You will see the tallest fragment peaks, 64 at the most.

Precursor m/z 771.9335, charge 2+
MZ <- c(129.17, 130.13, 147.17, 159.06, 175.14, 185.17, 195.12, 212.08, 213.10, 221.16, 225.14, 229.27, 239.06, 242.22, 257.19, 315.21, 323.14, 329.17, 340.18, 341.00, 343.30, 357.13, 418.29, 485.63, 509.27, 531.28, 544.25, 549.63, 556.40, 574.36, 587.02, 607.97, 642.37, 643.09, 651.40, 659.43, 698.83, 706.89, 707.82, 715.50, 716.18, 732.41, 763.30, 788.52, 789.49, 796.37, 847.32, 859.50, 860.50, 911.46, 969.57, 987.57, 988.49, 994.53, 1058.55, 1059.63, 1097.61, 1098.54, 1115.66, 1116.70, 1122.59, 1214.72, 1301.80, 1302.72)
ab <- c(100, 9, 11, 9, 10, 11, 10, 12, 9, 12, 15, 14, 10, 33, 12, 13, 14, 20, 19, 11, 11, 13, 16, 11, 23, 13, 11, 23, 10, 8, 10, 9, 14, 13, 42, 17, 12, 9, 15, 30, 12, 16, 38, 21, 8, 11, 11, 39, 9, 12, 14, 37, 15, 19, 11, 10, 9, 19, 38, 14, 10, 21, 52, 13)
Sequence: LKSVQQAEQIRDK
Chance of being right: 99%
Other candidates: n/a
Mods: none; Chemical formula: C65H115N21O22; Precursor mass error: -0.1 ppm; Intensity explained: 59%; From protein: Trigger factor (tig, A0R199); Location: 273-285; Protein's organism: Mycolicibacterium smegmatis
Peak labels:
y1-H2O: 129.17
y11: 1301.80
y11++: 651.40
y7: 859.50
p-H2O++: 763.30
y9: 1115.66
y8: 987.57
b2: 242.22
y12++: 715.50
y6: 788.52
y10: 1214.72
b3: 329.17
b9-H2O: 994.53
y5: 659.43
y3: 418.29
y8 iso1: 988.49
b2-NH3: 225.14
y9 iso1: 1116.70
y8-H2O: 969.57
y5-NH3 or y11-H2O++: 642.37
y11 iso1: 1302.72
y4: 531.28
y1: 147.17
b5: 556.40
y7 iso1: 860.50
y10++: 607.97
y6 iso1: 789.49

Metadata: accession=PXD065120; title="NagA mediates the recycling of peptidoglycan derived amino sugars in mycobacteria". The sample was sourced from Mycolicibacterium smegmatis. The protease here was trypsin. Acquisition instrument: Orbitrap Fusion. The fragment scans are low resolution (about ±0.5 m/z).